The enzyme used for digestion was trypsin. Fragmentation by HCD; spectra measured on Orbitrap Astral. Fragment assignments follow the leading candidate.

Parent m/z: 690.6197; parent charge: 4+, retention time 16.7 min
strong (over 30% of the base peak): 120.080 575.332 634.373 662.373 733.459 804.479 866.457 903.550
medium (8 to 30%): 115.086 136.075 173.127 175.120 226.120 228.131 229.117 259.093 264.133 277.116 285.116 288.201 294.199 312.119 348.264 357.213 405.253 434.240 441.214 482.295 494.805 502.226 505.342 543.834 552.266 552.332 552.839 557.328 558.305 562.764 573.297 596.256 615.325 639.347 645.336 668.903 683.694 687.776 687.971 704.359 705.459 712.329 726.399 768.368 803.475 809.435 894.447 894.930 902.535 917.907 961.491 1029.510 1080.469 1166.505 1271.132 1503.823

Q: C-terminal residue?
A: Arginine (R)

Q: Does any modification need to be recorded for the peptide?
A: Yes, report a TMTpro tag on the N-terminus.

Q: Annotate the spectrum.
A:
y1 175.120
y2 288.201
y5 575.332
y6 662.373
y7 809.435
y8 866.457
y9 1029.510
b3 634.373
b5 804.479
b6 903.550
b12 1503.823
y5-NH3 558.305
y6-NH3 645.336
internal ID 229.117
internal EE 259.093
internal GVVT 357.213
Imm-F 120.080
Imm-Y 136.075

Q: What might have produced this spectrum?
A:
  [TMTpro]-TIDIGVVTAEEALNYGFSGVMLR (0.99)